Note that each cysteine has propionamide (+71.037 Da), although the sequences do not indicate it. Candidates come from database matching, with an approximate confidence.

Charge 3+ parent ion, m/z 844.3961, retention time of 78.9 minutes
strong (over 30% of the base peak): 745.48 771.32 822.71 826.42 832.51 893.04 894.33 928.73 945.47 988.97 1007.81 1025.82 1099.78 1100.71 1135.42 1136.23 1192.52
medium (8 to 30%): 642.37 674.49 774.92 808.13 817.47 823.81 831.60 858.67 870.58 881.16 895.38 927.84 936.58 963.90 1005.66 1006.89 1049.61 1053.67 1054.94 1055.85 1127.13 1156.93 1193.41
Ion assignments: y5 = 642.37; y6 = 771.32; y7 = 870.58; b9 = 1049.61; b14^2 = 774.92; b15^2 = 831.60; b16^2 = 881.16; b17^2 = 945.47; b18^2 = 988.97; b7-H2O = 817.47; b17-H2O^2 = 936.58; b19-H2O^2 = 1053.67; b20-H2O^2 = 1127.13
Best hit: YGNNDDRVDSIAVELVESFM[Oxidation]NK, probability 90%
Molecular formula: C107H167N29O40S
Calculated monoisotopic mass: 2530.1646 Da
Explained intensity: 29%

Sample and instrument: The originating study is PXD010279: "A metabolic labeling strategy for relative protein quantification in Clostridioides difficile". The sample was obtained from Clostridioides difficile 630. Experimental condition: strain: 630Δerm; material: cells; extract: cytosolic protein fraction; medium: brain heart infusion (BHI) complex medium; time: late exponential phase; internal standard: 15N-labelled cells grown on 15N-CDCM. Protease for the digest: trypsin. Spectra were acquired by CID fragmentation; the instrument was LTQ Orbitrap Velos. The fragment scans are low resolution (about ±0.5 m/z).